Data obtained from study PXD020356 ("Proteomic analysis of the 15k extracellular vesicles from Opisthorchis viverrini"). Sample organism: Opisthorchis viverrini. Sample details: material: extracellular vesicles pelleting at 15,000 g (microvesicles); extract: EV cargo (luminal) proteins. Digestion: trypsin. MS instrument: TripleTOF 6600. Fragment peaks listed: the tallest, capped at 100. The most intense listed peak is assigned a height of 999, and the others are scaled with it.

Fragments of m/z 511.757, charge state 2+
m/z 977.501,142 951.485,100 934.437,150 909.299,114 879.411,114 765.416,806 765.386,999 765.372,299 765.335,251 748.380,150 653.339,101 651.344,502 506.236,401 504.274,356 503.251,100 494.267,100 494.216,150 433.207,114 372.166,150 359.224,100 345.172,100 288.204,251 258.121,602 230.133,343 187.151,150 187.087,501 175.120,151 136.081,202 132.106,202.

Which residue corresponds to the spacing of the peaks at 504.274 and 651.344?
Subtraction gives 147.070, which matches the residue mass of phenylalanine (F) (147.068).

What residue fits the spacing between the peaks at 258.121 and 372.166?
The interval measures 114.045 and matches asparagine (N), residue mass 114.043.

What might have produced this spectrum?
AWNFTDLR, 99%

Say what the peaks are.
175.12 -> y1; 288.20 -> y2; 504.27 -> y4; 651.34 -> y5; 765.39 -> y6; 951.49 -> y7; 258.12 -> b2; 372.17 -> b3; 934.44 -> y7-NH3; 230.13 -> a2; 503.25 -> precursor-NH3^2

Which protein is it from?
Uncharacterized protein (T265_01393, A0A075A9T0), residues 790 to 797.

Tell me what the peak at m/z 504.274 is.
m/z 504.274 is labelled y4, which refers to the last 4 residues (TDLR), charge 1+.

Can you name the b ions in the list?
b2 and b3.